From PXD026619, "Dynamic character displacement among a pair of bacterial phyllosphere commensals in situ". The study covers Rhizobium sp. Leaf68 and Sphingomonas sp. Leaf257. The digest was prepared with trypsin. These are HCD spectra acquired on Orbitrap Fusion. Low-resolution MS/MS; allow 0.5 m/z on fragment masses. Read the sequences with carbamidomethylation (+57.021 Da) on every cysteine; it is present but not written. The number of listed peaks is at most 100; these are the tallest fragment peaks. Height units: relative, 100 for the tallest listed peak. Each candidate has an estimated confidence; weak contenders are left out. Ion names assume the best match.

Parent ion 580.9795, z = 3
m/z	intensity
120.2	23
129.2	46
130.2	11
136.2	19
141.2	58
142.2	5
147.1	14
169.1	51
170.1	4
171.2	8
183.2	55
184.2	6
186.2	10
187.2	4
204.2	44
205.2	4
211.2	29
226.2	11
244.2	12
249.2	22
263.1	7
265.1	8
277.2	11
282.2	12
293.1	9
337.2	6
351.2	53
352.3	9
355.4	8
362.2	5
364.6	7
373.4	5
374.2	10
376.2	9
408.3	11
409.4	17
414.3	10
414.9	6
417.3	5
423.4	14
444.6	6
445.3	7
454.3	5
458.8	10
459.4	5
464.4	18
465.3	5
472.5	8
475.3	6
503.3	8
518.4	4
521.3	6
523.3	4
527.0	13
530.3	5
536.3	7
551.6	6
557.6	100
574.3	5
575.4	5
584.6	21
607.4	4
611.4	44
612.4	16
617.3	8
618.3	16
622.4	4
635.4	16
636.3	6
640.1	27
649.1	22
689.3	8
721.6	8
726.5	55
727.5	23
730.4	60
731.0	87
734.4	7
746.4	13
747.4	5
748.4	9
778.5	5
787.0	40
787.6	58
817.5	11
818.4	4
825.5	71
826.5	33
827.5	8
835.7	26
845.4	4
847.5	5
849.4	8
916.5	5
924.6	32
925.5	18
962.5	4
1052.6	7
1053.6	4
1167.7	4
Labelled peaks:
147.1  y1 +K
204.2  y2 +G
351.2  y3 +F
464.4  y4 +L
611.4  y5 +F
726.5  y6 +D
825.5  y7 +V
924.6  y8 +V
1052.6  y9 +K
527.0  y9²⁺
1167.7  y10 +D
584.6  y10²⁺
649.1  y11²⁺ +E
730.4  y12²⁺ +Y
787.0  y13²⁺ +L
835.7  y14²⁺ +P
169.1  b2 +AP
282.2  b3 +L
445.3  b4 +Y
574.3  b5 +E
689.3  b6 +D
817.5  b7 +K
409.4  b7²⁺
916.5  b8 +V
458.8  b8²⁺
129.2  y1-H2O
186.2  y2-H2O
721.6  y12-H2O²⁺
141.2  a2
417.3  a4
120.2  imm F
136.2  imm Y
352.3  y3 M+1
465.3  y4 M+1
612.4  y5 M+1
727.5  y6 M+1
818.4  b7 M+1
826.5  y7 M+1
925.5  y8 M+1
1053.6  y9 M+1
Candidates, best first:
  APLYEDKVVDFLFGK, probability 99%
Molecular formula: C84H125N17O23
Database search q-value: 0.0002
Neutral mass: 1739.917 Da
Order taken from the database: none